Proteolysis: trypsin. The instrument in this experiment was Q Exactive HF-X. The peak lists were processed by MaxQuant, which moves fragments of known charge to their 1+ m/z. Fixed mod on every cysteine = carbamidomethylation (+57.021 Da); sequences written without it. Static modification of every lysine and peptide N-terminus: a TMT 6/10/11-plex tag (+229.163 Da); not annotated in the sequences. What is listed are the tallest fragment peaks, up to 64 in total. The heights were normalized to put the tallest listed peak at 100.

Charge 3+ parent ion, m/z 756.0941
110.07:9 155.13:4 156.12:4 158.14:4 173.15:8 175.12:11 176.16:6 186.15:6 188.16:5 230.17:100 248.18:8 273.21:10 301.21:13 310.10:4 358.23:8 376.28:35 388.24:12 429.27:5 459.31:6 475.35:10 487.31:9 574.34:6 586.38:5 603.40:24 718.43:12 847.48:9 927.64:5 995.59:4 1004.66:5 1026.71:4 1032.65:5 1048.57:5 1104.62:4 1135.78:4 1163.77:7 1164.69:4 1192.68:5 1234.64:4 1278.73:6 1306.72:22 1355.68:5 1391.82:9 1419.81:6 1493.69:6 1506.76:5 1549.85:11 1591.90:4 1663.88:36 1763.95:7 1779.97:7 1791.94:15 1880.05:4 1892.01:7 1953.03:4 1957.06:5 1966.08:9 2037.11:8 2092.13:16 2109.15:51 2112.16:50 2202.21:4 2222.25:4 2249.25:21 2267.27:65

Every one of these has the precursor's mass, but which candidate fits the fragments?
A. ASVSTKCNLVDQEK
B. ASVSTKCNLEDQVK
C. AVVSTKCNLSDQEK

B. Tally of matched b and y ions: 14 for A, 19 for B and 4 for C.

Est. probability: 99%
Assignments: 230.17 [cleaved tag], 1663.88 [b11], 376.28 [y1], 603.40 [y3], 1306.72 [b8], 1791.94 [b12], 301.21 [b1], 388.24 [b2], 718.43 [y4], 273.21 [a1], 475.35 [y2], 1966.08 [y13], 847.48 [y5], 1391.82 [a9], 487.31 [b3], 1779.97 [y11], 1763.95 [a12], 1419.81 [b9], 1278.73 [a8], 459.31 [a3], 574.34 [b4], 1192.68 [b7], 586.38 [y3-NH3], 1004.66 [a6], 1032.65 [b6], 1591.90 [y9], 1164.69 [a7], 1234.64 [y8]